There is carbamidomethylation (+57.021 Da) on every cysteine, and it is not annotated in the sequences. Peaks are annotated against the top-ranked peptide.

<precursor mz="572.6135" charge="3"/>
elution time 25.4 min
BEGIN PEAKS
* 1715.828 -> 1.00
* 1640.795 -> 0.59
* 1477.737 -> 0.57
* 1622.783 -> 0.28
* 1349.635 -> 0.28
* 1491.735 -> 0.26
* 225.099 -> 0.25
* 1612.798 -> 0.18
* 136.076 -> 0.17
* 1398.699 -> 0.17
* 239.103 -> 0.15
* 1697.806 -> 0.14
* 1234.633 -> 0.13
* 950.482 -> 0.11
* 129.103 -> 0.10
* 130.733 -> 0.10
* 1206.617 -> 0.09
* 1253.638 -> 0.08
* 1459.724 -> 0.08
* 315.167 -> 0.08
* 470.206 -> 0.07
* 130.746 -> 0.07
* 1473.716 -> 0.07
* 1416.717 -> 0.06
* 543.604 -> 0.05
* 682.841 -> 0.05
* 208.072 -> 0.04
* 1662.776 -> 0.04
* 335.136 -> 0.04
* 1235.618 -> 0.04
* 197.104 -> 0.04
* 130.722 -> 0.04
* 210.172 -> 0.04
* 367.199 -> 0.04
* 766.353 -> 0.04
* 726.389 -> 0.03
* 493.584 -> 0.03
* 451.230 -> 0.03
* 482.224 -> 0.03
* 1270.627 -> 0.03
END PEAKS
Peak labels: 136.076 is imm Y, 197.104 is a2, 225.099 is b2, 239.103 is y2, 367.199 is y3, 482.224 is y4, 543.604 is y13^3+, 766.353 is y6, 950.482 is b8, 1349.635 is b11, 1459.724 is b12-H2O, 1473.716 is y12-H2O, 1477.737 is b12, 1491.735 is y12, 1612.798 is a13, 1622.783 is b13-H2O, 1640.795 is b13, 1715.828 is prec
Potential peptides:
1) SHQKRTPDFHDKYG	fairly high, 90%
Mods: none | Calculated monoisotopic mass: 1714.8176 Da | Precursor error: +0.6 ppm | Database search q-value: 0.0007 | From protein: Cytochrome c oxidase subunit 7B, mitochondrial (COX7B, P24311) | Protein positions: 25-38 | Residues whose order the peaks leave open: Q3-D8, F9-H10

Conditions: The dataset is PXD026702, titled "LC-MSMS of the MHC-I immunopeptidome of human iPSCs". The sample originates from Homo sapiens. Sample details: strain: Fibro-iPSC; material: cells; treatment: untreated; extract: MHC class I immunoprecipitation (W6/32). No protease digestion was performed before the peptides were measured. Spectra were acquired on Q Exactive HF.